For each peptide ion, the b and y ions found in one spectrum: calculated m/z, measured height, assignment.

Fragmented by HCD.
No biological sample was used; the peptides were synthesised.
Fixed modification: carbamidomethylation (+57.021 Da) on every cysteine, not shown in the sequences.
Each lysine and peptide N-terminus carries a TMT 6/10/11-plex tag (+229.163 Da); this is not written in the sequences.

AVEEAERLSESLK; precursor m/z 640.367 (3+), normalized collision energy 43
Peak: 301.207 / 89.0 "b1"
Peak: 376.276 / 100.0 "y1"
Peak: 400.276 / 55.0 "b2"
Peak: 489.360 / 35.0 "y2"
Peak: 507.775 / 24.0 "b7++"
Peak: 529.318 / 58.0 "b3"
Peak: 531.329 / 26.0 "y7++"
Peak: 564.317 / 2.0 "b8++"
Peak: 576.392 / 55.0 "y3"
Peak: 595.851 / 2.0 "y8++"
Peak: 607.833 / 3.0 "b9++"
Peak: 631.369 / 26.0 "y9++"
Peak: 658.361 / 80.0 "b4"
Peak: 672.354 / 14.0 "b10++"
Peak: 695.891 / 11.0 "y10++"
Peak: 705.434 / 21.0 "y4"
Peak: 715.870 / 9.0 "b11++"
Peak: 729.398 / 44.0 "b5"
Peak: 760.412 / 9.0 "y11++"
Peak: 772.412 / 5.0 "b12++"
Peak: 792.466 / 41.0 "y5"
Peak: 809.946 / 10.0 "y12++"
Peak: 858.441 / 25.0 "b6"
Peak: 905.551 / 21.0 "y6"
Peak: 1343.700 / 2.0 "b10"

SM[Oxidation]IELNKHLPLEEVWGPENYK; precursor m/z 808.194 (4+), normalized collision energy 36
Peak: 270.173 / 1.2 "y2++"
Peak: 317.202 / 3.7 "b1"
Peak: 376.276 / 82.7 "y1"
Peak: 440.242 / 42.0 "y5++"
Peak: 464.238 / 3.7 "b2"
Peak: 468.753 / 12.3 "y6++"
Peak: 476.608 / 22.2 "b8+++"
Peak: 514.302 / 22.2 "b9+++"
Peak: 539.339 / 50.6 "y2"
Peak: 546.653 / 4.9 "b10+++"
Peak: 561.793 / 7.4 "y7++"
Peak: 577.322 / 3.7 "b3"
Peak: 584.348 / 9.9 "b11+++"
Peak: 627.362 / 24.7 "b12+++"
Peak: 645.878 / 18.5 "b7++"
Peak: 653.382 / 70.4 "y3"
Peak: 670.376 / 70.4 "b13+++"
Peak: 703.399 / 16.1 "b14+++"
Peak: 706.364 / 8.6 "b4"
Peak: 714.408 / 56.8 "b8++"
Peak: 765.425 / 16.1 "b15+++"
Peak: 766.428 / 8.6 "y15+++"
Peak: 770.950 / 100.0 "b9++"
Peak: 782.425 / 28.4 "y4"
Peak: 784.433 / 19.8 "b16+++"
Peak: 804.442 / 3.7 "y16+++"
Peak: 819.476 / 6.2 "b10++"
Peak: 876.018 / 6.2 "b11++"
Peak: 879.477 / 76.6 "y5"
Peak: 933.491 / 4.9 "b6"
Peak: 936.499 / 87.6 "y6"
Peak: 940.539 / 14.8 "b12++"
Peak: 1005.061 / 46.9 "b13++"
Peak: 1054.595 / 30.9 "b14++"
Peak: 1122.578 / 32.1 "y7"
Peak: 1147.635 / 6.2 "b15++"
Peak: 1176.145 / 6.2 "b16++"
Peak: 1221.646 / 2.5 "y8"
Peak: 1540.892 / 3.7 "b9"

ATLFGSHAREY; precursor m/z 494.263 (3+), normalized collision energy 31
Peak: 182.081 / 4.0 "y1"
Peak: 301.207 / 4.0 "b1"
Peak: 338.164 / 50.0 "y5++"
Peak: 381.680 / 20.0 "y6++"
Peak: 402.255 / 39.0 "b2"
Peak: 410.191 / 23.0 "y7++"
Peak: 467.225 / 10.0 "y3"
Peak: 472.264 / 9.0 "b7++"
Peak: 483.725 / 17.0 "y8++"
Peak: 507.782 / 2.0 "b8++"
Peak: 515.339 / 100.0 "b3"
Peak: 538.262 / 57.0 "y4"
Peak: 585.833 / 4.0 "b9++"
Peak: 590.791 / 1.0 "y10++"
Peak: 650.354 / 3.0 "b10++"
Peak: 662.407 / 17.0 "b4"
Peak: 675.321 / 35.0 "y5"
Peak: 719.429 / 31.0 "b5"
Peak: 762.353 / 17.0 "y6"
Peak: 806.461 / 26.0 "b6"
Peak: 819.374 / 48.0 "y7"
Peak: 966.443 / 10.0 "y8"

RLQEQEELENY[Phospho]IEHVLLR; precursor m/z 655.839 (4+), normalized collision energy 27
Peak: 175.119 / 48.0 "y1"
Peak: 288.203 / 22.0 "y2"
Peak: 319.211 / 76.0 "y5++"
Peak: 383.732 / 20.0 "y6++"
Peak: 401.287 / 52.0 "y3"
Peak: 440.274 / 16.0 "y7++"
Peak: 500.355 / 60.0 "y4"
Peak: 507.283 / 22.0 "b6++"
Peak: 561.789 / 11.0 "y8++"
Peak: 571.804 / 34.0 "b7++"
Peak: 618.810 / 28.0 "y9++"
Peak: 628.346 / 30.0 "b8++"
Peak: 637.414 / 56.0 "y5"
Peak: 692.867 / 71.0 "b9++"
Peak: 707.667 / 69.0 "b14+++"
Peak: 708.000 / 100.0 "y16+++"
Peak: 740.689 / 44.0 "b15+++"
Peak: 749.889 / 85.0 "b10++"
Peak: 766.457 / 65.0 "y6"
Peak: 778.384 / 17.0 "b16+++"
Peak: 816.079 / 22.0 "b17+++"
Peak: 871.403 / 72.0 "b11++"
Peak: 879.541 / 31.0 "y7"
Peak: 927.945 / 18.0 "b12++"
Peak: 992.467 / 46.0 "b13++"

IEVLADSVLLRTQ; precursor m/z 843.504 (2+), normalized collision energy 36
Peak: 147.076 / 5.0 "y1"
Peak: 248.124 / 16.0 "y2"
Peak: 343.254 / 49.0 "b1"
Peak: 404.225 / 9.0 "y3"
Peak: 472.297 / 81.0 "b2"
Peak: 517.309 / 7.0 "y4"
Peak: 571.365 / 45.0 "b3"
Peak: 630.393 / 8.0 "y5"
Peak: 684.449 / 30.0 "b4"
Peak: 719.945 / 23.0 "b11++"
Peak: 729.462 / 7.0 "y6"
Peak: 755.486 / 15.0 "b5"
Peak: 770.469 / 8.0 "b12++"
Peak: 816.494 / 100.0 "y7"
Peak: 870.513 / 53.0 "b6"
Peak: 931.521 / 13.0 "y8"
Peak: 957.545 / 19.0 "b7"
Peak: 1002.558 / 20.0 "y9"
Peak: 1056.614 / 14.0 "b8"
Peak: 1115.642 / 24.0 "y10"
Peak: 1169.698 / 12.0 "b9"
Peak: 1214.710 / 19.0 "y11"
Peak: 1282.782 / 4.0 "b10"
Peak: 1343.753 / 30.0 "y12"

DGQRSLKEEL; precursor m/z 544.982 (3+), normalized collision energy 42
Peak: 132.102 / 23.0 "y1"
Peak: 343.693 / 34.0 "b4++"
Peak: 345.197 / 80.0 "b1"
Peak: 374.226 / 6.0 "y4++"
Peak: 387.209 / 11.0 "b5++"
Peak: 402.219 / 33.0 "b2"
Peak: 443.751 / 7.0 "b6++"
Peak: 530.277 / 34.0 "b3"
Peak: 552.335 / 5.0 "y7++"
Peak: 616.364 / 13.0 "y8++"
Peak: 644.875 / 100.0 "y9++"
Peak: 747.445 / 33.0 "y4"
Peak: 860.529 / 15.0 "y5"
Peak: 886.494 / 17.0 "b6"
Peak: 947.561 / 24.0 "y6"

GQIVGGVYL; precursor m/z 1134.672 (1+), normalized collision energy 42
Peak: 287.192 / 34.0 "b1"
Peak: 295.165 / 2.0 "y2"
Peak: 415.250 / 100.0 "b2"
Peak: 528.334 / 27.0 "b3"
Peak: 627.403 / 8.0 "b4"
Peak: 684.424 / 10.0 "b5"
Peak: 741.446 / 9.0 "b6"

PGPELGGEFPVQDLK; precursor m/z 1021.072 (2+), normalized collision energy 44
Peak: 327.223 / 4.0 "b1"
Peak: 376.276 / 88.0 "y1"
Peak: 384.244 / 56.0 "b2"
Peak: 489.360 / 100.0 "y2"
Peak: 604.387 / 18.0 "y3"
Peak: 610.340 / 83.0 "b4"
Peak: 723.424 / 19.0 "b5"
Peak: 732.445 / 19.0 "y4"
Peak: 780.445 / 21.0 "b6"
Peak: 837.467 / 29.0 "b7"
Peak: 928.567 / 28.0 "y6"
Peak: 966.509 / 56.0 "b8"
Peak: 1075.635 / 8.0 "y7"
Peak: 1113.578 / 21.0 "b9"
Peak: 1318.720 / 4.0 "y10"

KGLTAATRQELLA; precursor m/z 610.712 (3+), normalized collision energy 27
Peak: 203.139 / 50.0 "y2"
Peak: 294.218 / 27.8 "b1++"
Peak: 322.728 / 22.2 "b2++"
Peak: 379.270 / 100.0 "b3++"
Peak: 429.794 / 55.5 "b4++"
Peak: 465.313 / 33.3 "b5++"
Peak: 500.831 / 44.4 "b6++"
Peak: 551.355 / 33.3 "b7++"
Peak: 629.406 / 33.3 "b8++"
Peak: 757.956 / 50.0 "b10++"
Peak: 814.498 / 77.8 "b11++"
Peak: 830.473 / 16.7 "y7"
Peak: 871.040 / 16.7 "b12++"
Peak: 901.510 / 16.7 "y8"
Peak: 972.547 / 27.8 "y9"
Peak: 1073.595 / 27.8 "y10"

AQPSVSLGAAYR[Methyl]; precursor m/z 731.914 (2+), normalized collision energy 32
Peak: 189.135 / 46.0 "y1"
Peak: 301.207 / 57.0 "b1"
Peak: 352.198 / 3.0 "y2"
Peak: 429.266 / 100.0 "b2"
Peak: 526.319 / 2.0 "b3"
Peak: 551.294 / 6.0 "y5"
Peak: 613.351 / 8.0 "b4"
Peak: 664.378 / 5.0 "y6"
Peak: 712.419 / 16.0 "b5"
Peak: 751.410 / 10.0 "y7"
Peak: 799.451 / 9.0 "b6"
Peak: 850.478 / 2.0 "y8"
Peak: 912.535 / 6.0 "b7"
Peak: 937.510 / 6.0 "y9"
Peak: 969.557 / 5.0 "b8"
Peak: 1034.563 / 63.0 "y10"
Peak: 1040.594 / 7.0 "b9"
Peak: 1111.631 / 12.0 "b10"
Peak: 1162.621 / 15.0 "y11"
Peak: 1274.694 / 9.0 "b11"

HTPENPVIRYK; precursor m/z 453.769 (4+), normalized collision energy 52
Peak: 184.118 / 42.0 "b1++"
Peak: 234.642 / 8.0 "b2++"
Peak: 283.168 / 2.0 "b3++"
Peak: 347.690 / 1.0 "b4++"
Peak: 348.224 / 5.0 "y3++"
Peak: 367.229 / 100.0 "b1"
Peak: 376.276 / 29.0 "y1"
Peak: 404.766 / 6.0 "y4++"
Peak: 425.245 / 6.0 "b9+++"
Peak: 454.300 / 4.0 "y5++"
Peak: 468.277 / 20.0 "b2"
Peak: 502.826 / 6.0 "y6++"
Peak: 539.339 / 22.0 "y2"
Peak: 559.848 / 1.0 "y7++"
Peak: 694.372 / 1.0 "b4"

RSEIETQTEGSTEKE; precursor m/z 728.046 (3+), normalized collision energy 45
Peak: 148.060 / 5.0 "y1"
Peak: 193.639 / 6.0 "b1++"
Peak: 237.155 / 7.0 "b2++"
Peak: 301.677 / 100.0 "b3++"
Peak: 358.219 / 13.0 "b4++"
Peak: 386.271 / 22.0 "b1"
Peak: 422.740 / 89.0 "b5++"
Peak: 473.264 / 28.0 "b6++"
Peak: 505.318 / 82.0 "y2"
Peak: 537.293 / 46.0 "b7++"
Peak: 587.817 / 9.0 "b8++"
Peak: 602.346 / 32.0 "b3"
Peak: 634.361 / 36.0 "y3"
Peak: 652.338 / 8.0 "b9++"
Peak: 680.849 / 5.0 "b10++"
Peak: 715.430 / 11.0 "b4"
Peak: 724.365 / 1.0 "b11++"
Peak: 735.409 / 28.0 "y4"
Peak: 822.441 / 17.0 "y5"
Peak: 844.473 / 29.0 "b5"
Peak: 879.462 / 42.0 "y6"
Peak: 945.520 / 12.0 "b6"
Peak: 1008.505 / 12.0 "y7"
Peak: 1073.579 / 9.0 "b7"
Peak: 1109.552 / 10.0 "y8"
Peak: 1174.627 / 1.0 "b8"
Peak: 1303.669 / 1.0 "b9"